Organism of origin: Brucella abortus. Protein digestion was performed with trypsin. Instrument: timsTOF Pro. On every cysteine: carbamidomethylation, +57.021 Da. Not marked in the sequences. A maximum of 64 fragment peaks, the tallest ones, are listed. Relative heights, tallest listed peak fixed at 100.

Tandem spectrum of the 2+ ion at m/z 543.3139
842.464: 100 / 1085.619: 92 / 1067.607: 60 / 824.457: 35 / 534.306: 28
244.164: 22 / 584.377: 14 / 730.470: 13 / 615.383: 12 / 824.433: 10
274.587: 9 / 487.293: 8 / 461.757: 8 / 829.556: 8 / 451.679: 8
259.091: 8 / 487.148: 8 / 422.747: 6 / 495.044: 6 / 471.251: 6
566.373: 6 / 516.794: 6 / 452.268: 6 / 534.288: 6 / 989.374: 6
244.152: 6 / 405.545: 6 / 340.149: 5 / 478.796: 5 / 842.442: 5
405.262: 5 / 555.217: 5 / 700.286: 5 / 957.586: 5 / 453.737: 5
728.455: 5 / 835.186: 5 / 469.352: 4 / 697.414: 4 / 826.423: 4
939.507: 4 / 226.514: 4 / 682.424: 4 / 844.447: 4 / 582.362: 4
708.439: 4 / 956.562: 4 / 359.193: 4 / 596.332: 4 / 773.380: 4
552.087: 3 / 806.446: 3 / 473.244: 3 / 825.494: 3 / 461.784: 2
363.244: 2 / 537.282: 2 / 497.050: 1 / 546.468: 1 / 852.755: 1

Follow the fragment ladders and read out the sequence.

The neutral mass of the precursor (m/z 543.3139, 2+) is 1084.613 Da.

y ions in order from the C-terminus, measured from water plus a proton (19.018):
y2 244.164: +225.146 = a gap consistent with K + P
y3 359.193: +115.029 = D
y4 487.293: +128.100 = K
y5 615.383: +128.090 = K
y6 728.455: +113.072 = L/I
y8 956.562: +228.107 = a gap consistent with D + L/I, or E + V, or M + P
What is left from the last y ion to MH+: 129.06 = E

The b ladder begins at 1.007 (a proton) and is read from the N-terminus:
b2 259.091: +258.084 = a mass that would fit E + E
b4 471.251: +212.160 = a gap consistent with L/I + V
b? 842.464: +371.213 = a gap that this step does not resolve
b? 939.507: +97.043 = P
Spacing between the final b ion and MH+ minus water: 128.10 = K

Across the two ladders, b 259.091 to the complement of y 956.562: 129.03 = E
Across the two ladders, b 259.091 to the complement of y 728.455: 99.08 = V

With a calculated mass of 1084.613 Da, EEVLKKDPK is the matched peptide. The mass differences alone cannot distinguish L from I.

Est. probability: 99%
Fragment annotation: b7+ = 842.46; precursor+ = 1085.62; b7-H2O+ = 824.46; precursor-H2O++ = 534.31; y2+ = 244.16; y5+ = 615.38; y4+ = 487.29; b8-NH3++ = 461.76; b2+ = 259.09; b4+ = 471.25; b3-H2O+ = 340.15; y8++ = 478.80; y7-H2O++ = 405.26; y6+ = 728.46; int VLKK = 469.35; b8+ = 939.51; y8+ = 956.56; y3+ = 359.19